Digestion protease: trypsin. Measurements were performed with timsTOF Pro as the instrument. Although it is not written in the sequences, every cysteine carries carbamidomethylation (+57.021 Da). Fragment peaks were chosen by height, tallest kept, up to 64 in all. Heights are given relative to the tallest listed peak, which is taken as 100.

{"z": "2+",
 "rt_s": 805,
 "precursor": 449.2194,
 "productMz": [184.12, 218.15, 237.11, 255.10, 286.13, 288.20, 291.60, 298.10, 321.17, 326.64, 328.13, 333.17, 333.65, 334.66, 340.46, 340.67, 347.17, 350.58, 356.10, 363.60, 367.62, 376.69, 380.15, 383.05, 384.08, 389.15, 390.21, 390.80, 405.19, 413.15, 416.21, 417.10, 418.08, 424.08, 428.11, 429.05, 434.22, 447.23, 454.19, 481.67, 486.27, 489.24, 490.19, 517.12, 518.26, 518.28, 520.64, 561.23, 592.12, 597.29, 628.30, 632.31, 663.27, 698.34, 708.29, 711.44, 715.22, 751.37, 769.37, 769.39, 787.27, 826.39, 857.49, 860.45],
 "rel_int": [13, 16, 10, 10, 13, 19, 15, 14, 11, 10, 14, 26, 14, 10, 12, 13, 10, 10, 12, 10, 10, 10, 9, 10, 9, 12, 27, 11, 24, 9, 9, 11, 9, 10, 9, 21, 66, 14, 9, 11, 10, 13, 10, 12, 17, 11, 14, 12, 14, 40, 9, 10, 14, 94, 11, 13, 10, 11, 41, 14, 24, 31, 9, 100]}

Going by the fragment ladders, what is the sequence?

Precursor m/z 449.2194, charge 2+, neutral mass 896.424 Da.

Reading from the C-terminal end, the y series starts at water plus a proton (19.018):
y2 218.15: +199.13 = a gap, perhaps A + K
y3 333.17: +115.02 = D
y4 434.22: +101.05 = T
y5 597.29: +163.07 = Y
y6 698.34: +101.05 = T
y7 769.37: +71.03 = A
y8 826.39: +57.02 = G
Difference between MH+ and the last y ion: 71.04 = A

Partial sequence: AGATYTD(199.13 Da).

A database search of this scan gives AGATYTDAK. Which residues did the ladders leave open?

AK accounts for the 199.13 gap (calc. 199.132).
The peptide's calculated mass is 896.424 Da.

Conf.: 99%
Fragment matches: y2 at 218.15, y3 at 333.17, y6-H2O++ at 340.67, y8-NH3++ at 405.19, y4-H2O at 416.21, y4 at 434.22, y5 at 597.29, y6 at 698.34, y7-H2O at 751.37, y7 at 769.37, y8 at 826.39